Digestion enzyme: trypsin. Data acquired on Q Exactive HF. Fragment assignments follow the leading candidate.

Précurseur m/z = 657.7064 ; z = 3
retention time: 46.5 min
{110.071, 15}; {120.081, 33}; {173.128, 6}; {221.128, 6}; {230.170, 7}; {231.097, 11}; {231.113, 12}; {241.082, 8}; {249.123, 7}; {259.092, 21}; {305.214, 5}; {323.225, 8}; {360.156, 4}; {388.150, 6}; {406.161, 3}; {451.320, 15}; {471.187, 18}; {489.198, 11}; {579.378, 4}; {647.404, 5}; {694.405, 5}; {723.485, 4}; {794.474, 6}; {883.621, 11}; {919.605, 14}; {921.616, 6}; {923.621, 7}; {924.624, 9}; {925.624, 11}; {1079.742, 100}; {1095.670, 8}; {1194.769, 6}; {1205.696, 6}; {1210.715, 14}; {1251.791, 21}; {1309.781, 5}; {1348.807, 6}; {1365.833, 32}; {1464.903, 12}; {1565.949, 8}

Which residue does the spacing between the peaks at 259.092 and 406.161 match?
Spacing 147.069 -> phenylalanine (F), residue mass 147.068.

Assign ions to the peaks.
120.081  imm(F)
221.128  internal FT-28
231.097  a2
231.113  internal FT-18
241.082  b2-18
249.123  internal FT
259.092  b2
305.214  intact tag
388.150  b3-18
406.161  b3
451.320  y1
489.198  b4-18
883.621  y2
1079.742  y4
1194.769  y5
1251.791  y6
1348.807  y7-17
1365.833  y7
1464.903  y8
1565.949  y9

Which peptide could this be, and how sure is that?
* EEFTVNGDPVK(+304.21)K(+304.21), 99%